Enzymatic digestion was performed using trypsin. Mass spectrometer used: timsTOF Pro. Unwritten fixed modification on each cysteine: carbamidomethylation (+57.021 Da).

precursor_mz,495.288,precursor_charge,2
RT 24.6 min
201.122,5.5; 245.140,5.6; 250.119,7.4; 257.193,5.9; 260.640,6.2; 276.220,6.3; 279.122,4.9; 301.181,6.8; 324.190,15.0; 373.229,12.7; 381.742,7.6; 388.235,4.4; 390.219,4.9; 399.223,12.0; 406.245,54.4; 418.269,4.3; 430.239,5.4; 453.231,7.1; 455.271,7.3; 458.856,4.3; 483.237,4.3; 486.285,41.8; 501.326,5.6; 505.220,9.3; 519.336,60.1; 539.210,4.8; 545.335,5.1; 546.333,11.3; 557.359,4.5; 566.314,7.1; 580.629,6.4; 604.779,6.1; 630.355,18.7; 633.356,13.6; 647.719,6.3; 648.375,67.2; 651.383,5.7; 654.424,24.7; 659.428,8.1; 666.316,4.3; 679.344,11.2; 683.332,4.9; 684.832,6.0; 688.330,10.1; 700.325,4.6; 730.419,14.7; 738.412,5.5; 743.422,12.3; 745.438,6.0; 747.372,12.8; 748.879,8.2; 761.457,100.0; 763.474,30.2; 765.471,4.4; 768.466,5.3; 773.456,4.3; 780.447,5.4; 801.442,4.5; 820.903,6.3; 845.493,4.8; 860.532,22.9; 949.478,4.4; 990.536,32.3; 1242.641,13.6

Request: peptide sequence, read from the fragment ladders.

The precursor appears at m/z 495.288 with charge 2+; its neutral mass is 988.561 Da.

y ions: C-terminus first, starting mass water plus a proton (19.018):
y 406.245: +387.227 = a stretch of undetermined residues
y 519.336: +113.091 = L/I
y 648.375: +129.039 = E
y 761.457: +113.082 = L/I
y 860.532: +99.075 = V
MH+ - last y ion: 129.04 = E

These steps get as far as EVLEL[387.227 Da], leaving the gaps open. Leu and Ile weigh the same, so both are written L.

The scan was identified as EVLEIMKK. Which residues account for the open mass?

MKK accounts for the 387.227 gap (calc. 387.230).
The whole peptide comes to 988.563 Da, against 988.561 measured.

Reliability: confident, 99%
Assigned peaks: 406.245 = y3 +MKK; 519.336 = y4 +I; 648.375 = y5 +E; 761.457 = y6 +L; 860.532 = y7 +V; 388.235 = y3-H2O; 630.355 = y5-H2O; 324.190 = b3-H2O; 453.231 = b4-H2O; 566.314 = b5-H2O; 201.122 = a2; 486.285 = parent-H2O^2; 373.229 = internal IMK